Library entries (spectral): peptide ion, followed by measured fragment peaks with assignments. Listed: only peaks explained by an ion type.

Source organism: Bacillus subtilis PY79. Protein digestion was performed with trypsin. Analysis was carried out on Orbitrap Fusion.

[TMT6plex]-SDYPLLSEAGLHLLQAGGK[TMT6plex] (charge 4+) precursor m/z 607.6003
110.072 29 imm. H
136.076 21 imm. Y
230.171 47 cleaved tag
324.229 10 internal-PLL
376.277 77 y1
432.231 34 b2
433.299 17 y2
490.321 39 y3
561.358 30 y4
567.296 9 a3
595.294 100 b3
672.391 8 y5-NH3
689.416 19 y5
692.349 25 b4
777.437 15 a5
802.500 29 y6
805.433 67 b5
915.586 15 y7
1052.642 15 y8
1509.860 16 y13
1512.798 11 b12
Confidence in the match: fairly high, 90%

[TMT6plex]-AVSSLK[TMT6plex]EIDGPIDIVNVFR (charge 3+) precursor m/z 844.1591
120.081 35 imm. F
175.119 20 y1
230.171 100 cleaved tag
273.214 9 a1
301.209 18 b1
372.282 7 a2
400.278 11 b2
487.309 11 b3
730.439 12 y6-NH3
747.456 38 y6
862.488 10 y7
1044.682 11 b6
1129.647 69 y10
1173.731 37 b7
1286.811 15 b8
1401.845 75 b9
1784.034 48 b13
Confidence in the match: high, 99%

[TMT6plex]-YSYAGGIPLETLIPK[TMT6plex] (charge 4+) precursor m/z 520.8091
136.076 5 imm. Y
183.150 13 internal-IP-CO
211.145 12 internal-IP
230.171 15 cleaved tag
340.188 13 internal-PLE
365.240 1 a1
376.277 23 y1
393.235 5 b1
441.236 7 internal-PLET
452.274 1 a2
462.257 2 b2-H2O
473.330 100 y2
480.268 10 b2
554.321 3 internal-PLETL
586.416 4 y3
615.336 6 a3
625.321 2 b3-H2O
643.332 20 b3
714.369 10 b4
771.391 13 b5
800.417 8 a6
828.412 67 b6
913.501 15 a7
941.496 43 b7
1363.711 2 b11-H2O
Confidence in the match: high, 99%

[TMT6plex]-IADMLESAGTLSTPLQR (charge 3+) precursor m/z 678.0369
102.055 8 imm. E
159.076 6 internal-SA
175.119 14 y1
230.170 40 cleaved tag
286.152 4 y2-NH3
315.260 5 a1
343.255 7 b1
414.293 5 b2
496.288 12 y4-NH3
513.316 25 y4
529.320 63 b3
614.364 15 y5
660.361 100 b4
701.396 59 y6
745.452 6 a5
773.445 56 b5
814.481 18 y7
902.488 39 b6
915.530 10 y8
954.541 11 y9-H2O
971.510 15 b7-H2O
972.545 32 y9
989.519 13 b7
1025.577 4 y10-H2O
1043.580 5 y10
1060.555 5 b8
1117.576 4 b9
1130.621 8 y11
1200.614 8 b10-H2O
Confidence in the match: high, 99%